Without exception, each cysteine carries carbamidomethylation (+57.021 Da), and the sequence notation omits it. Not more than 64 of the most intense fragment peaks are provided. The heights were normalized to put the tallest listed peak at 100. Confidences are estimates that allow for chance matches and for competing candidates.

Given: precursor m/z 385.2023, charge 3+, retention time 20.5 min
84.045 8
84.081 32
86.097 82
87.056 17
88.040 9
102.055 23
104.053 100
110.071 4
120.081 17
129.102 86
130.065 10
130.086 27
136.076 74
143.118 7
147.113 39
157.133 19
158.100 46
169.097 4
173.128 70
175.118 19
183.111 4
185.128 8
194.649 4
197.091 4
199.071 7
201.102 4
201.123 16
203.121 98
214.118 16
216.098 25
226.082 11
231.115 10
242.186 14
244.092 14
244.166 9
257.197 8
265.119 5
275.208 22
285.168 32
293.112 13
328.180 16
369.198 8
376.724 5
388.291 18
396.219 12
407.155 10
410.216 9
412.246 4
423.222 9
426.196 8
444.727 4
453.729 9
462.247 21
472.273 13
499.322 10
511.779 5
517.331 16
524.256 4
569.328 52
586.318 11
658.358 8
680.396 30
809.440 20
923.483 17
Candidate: MVNEYEIKK 99%
Modified residues: none
Chemical formula: C51H84N12O16S
Precursor error: +0.2 ppm
Matched intensity: 67%
Observed mass: 1152.585 Da
Residues the ladder does not order: none
Identified fragments: 104.053 (immonium M), 203.121 (a2), 129.102 (y1-H2O), 86.097 (immonium L/I), 136.076 (immonium Y), 147.113 (y1), 84.081 (immonium K-NH3), 680.396 (y5), 130.086 (y1-NH3), 216.098 (int(NE-CO)), 102.055 (immonium E), 275.208 (y2), 462.247 (y7^2), 809.440 (y6), 388.291 (y3), 923.483 (y7), 87.056 (immonium N), 214.118 (int(VN)), 517.331 (y4), 244.092 (int(NE)), 242.186 (int(IK)), 293.112 (int(EY)), 396.219 (y6-H2O^2), 226.082 (int(NE-H2O)), 231.115 (b2), 407.155 (int(NEY)), 499.322 (y4-H2O), 453.729 (y7-NH3^2), 257.197 (y2-H2O), 84.045 (immonium E-H2O), 511.779 (y8^2), 265.119 (int(EY-CO)), 194.649 (y3^2)

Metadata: Proteins were subjected to digestion with trypsin.